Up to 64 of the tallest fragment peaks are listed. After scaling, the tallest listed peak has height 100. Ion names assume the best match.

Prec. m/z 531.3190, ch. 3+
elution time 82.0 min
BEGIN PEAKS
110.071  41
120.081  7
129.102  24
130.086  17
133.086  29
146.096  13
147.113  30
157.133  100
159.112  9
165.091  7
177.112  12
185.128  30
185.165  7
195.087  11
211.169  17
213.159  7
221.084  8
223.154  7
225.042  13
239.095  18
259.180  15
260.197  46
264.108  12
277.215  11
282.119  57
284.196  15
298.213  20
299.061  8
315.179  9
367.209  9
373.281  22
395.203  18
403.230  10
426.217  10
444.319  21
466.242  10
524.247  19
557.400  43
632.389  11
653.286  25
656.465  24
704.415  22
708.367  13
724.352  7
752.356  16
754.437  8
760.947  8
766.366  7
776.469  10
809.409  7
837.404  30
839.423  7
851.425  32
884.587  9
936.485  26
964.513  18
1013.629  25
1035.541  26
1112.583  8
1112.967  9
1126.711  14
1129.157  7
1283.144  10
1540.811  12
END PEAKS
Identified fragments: y_1 +K (147.113) | y_2 +L (260.197) | y_3 +L (373.281) | y_4 +A (444.319) | y_5 +L (557.400) | y_6 +V (656.465) | y_8 +EV (884.587) | y_9 +E (1013.629) | y_10 +L (1126.711) | y_11 2+ +H (632.389) | y_13 2+ +SG (704.415) | y_14 2+ +L (760.947) | b_2 +AL (185.128) | b_5 +SGH (466.242) | b_7 +LE (708.367) | b_8 +E (837.404) | b_9 +V (936.485) | b_10 +V (1035.541) | y_1-H2O (129.102) | y_1-NH3 (130.086) | a_2 (157.133) | internal VL-CO (185.165) | internal GH (195.087) | internal VL (213.159) | internal SGH-H2O (264.108) | internal SGH (282.119) | internal VLA (284.196) | internal LAL (298.213) | internal LSGH (395.203) | H immonium (110.071)
Matches:
  ALSGHLEEVVLALLK, probability 99%
Modified residues: none
Formula: C73H126N18O21
Monoisotopic mass: 1590.9345 Da
Explained intensity: 64%
Backbone bonds with an ion: 13 of 14
Order taken from the database: S3-G4

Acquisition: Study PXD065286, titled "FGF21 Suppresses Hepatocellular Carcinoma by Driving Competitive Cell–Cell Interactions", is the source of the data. Source organism: Canis lupus familiaris. The study asks how oncogenic hepatocytes trigger cell competition through FGF21, and whether S-nitrosylation of ASK1 drives this. This proteomics run maps S-nitrosylated cysteines on FLAG-tagged canine ASK1 from MDCK cells after tetracycline-induced Scrib knockdown. Digestion enzyme: trypsin. Instrument of acquisition: Q Exactive.